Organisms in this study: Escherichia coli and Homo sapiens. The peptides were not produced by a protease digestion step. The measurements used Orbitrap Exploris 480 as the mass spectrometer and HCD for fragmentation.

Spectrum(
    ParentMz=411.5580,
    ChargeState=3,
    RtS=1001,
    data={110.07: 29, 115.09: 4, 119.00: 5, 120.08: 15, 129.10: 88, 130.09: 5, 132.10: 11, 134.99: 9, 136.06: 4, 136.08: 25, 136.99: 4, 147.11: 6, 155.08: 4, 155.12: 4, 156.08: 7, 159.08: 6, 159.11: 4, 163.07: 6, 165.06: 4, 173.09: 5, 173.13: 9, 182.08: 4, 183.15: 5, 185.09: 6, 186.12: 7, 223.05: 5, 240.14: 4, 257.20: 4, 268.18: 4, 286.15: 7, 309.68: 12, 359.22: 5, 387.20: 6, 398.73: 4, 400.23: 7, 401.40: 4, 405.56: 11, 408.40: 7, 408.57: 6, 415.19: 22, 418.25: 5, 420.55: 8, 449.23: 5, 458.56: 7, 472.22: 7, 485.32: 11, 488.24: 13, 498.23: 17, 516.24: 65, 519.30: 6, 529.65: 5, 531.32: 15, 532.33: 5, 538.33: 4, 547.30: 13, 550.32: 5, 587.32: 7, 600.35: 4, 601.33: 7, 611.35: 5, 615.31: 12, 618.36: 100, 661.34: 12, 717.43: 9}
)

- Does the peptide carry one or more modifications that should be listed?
  No modification to report.

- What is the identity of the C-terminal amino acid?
  Residue: aspartate (D).

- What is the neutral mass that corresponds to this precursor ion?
  1231.652 Da, calculated as (m/z − 1.00728) × 3.

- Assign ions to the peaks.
  286.15 is b2; 309.68 is y5^2; 359.22 is y6^2; 387.20 is a3; 400.23 is y3-18; 405.56 is prec-18^3; 415.19 is b3; 418.25 is y3; 485.32 is internal-SLRK; 488.24 is a4; 498.23 is b4-18; 516.24 is b4; 531.32 is y4; 550.32 is b9^2; 587.32 is a5; 600.35 is y5-18; 601.33 is y5-17; 615.31 is b5; 618.36 is y5; 717.43 is y6

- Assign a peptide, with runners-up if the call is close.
  REETVSLRKD
Estimated confidence: 99%

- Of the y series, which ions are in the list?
  y3, y4, y5 and y6.